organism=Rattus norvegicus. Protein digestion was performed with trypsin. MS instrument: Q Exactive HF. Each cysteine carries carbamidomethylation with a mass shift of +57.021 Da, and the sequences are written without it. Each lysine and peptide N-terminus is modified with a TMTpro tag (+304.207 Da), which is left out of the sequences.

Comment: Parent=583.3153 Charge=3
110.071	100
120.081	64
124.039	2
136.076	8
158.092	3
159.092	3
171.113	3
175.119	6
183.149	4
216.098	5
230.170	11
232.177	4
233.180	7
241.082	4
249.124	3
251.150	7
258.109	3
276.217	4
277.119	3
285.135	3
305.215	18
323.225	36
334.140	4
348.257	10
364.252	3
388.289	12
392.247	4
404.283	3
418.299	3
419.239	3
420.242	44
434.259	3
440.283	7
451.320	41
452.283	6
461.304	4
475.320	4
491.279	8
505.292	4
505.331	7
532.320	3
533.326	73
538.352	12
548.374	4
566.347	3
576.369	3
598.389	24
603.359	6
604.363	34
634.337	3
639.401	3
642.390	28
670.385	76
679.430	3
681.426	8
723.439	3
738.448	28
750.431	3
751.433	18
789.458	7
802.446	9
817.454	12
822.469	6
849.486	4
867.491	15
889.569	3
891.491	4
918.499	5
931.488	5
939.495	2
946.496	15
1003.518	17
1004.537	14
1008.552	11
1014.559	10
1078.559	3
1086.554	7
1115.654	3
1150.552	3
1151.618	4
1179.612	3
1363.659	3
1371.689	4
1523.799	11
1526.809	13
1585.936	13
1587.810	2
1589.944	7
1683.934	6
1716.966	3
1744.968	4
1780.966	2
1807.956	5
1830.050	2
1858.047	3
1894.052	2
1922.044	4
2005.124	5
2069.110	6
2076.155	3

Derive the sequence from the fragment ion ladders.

The precursor at m/z 583.3153 with charge 3+ has a neutral mass of 1746.924 Da.

y-ion ladder, read starting at the C-terminus, from H2O plus a proton (19.018):
y1 451.320: +432.302 = K(+304.21)
y2 598.389: +147.069 = F
y4 802.446: +204.057 = a gap (could be G + M(+15.99), in either order)
y5 931.488: +129.042 = E
y6 1078.559: +147.071 = F
Gap between the last y ion and the whole peptide (MH+): 669.37 = an unassigned stretch

b ions: N-terminus first, starting mass one proton (1.007):
b1 420.242: +419.235 = D with the terminal +304.21
b2 533.326: +113.084 = L/I
b3 670.385: +137.059 = H
b4 817.454: +147.069 = F
b5 946.496: +129.042 = E
b6 1003.518: +57.022 = G
b7 1150.552: +147.034 = M(+15.99)
What is left from the last b ion to MH+ less water: 579.37 = a gap (could be F + K(+304.21), in either order)

Spectrum assigned to DLHFEGM(+15.99)FK (calc. 1746.926 Da). The steps do not tell L from I, so the letters chosen there are not shown by the ladders.

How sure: 0.99
Annotation:
110.071,H immonium
120.081,F immonium
249.124,internal FE-CO
251.150,internal LH
277.119,internal FE
285.135,internal HF
305.215,intact tag
334.140,internal FEG
392.247,a1
420.242,b1
451.320,y1
505.331,a2
533.326,b2
598.389,y2
642.390,a3
670.385,b3
681.426,y3-CH4SO
738.448,y4-CH4SO
789.458,a4
802.446,y4
817.454,b4
867.491,y5-CH4SO
918.499,a5
931.488,y5
946.496,b5
1003.518,b6
1014.559,y6-CH4SO
1078.559,y6
1086.554,b7-CH4SO
1150.552,b7
1151.618,y7-CH4SO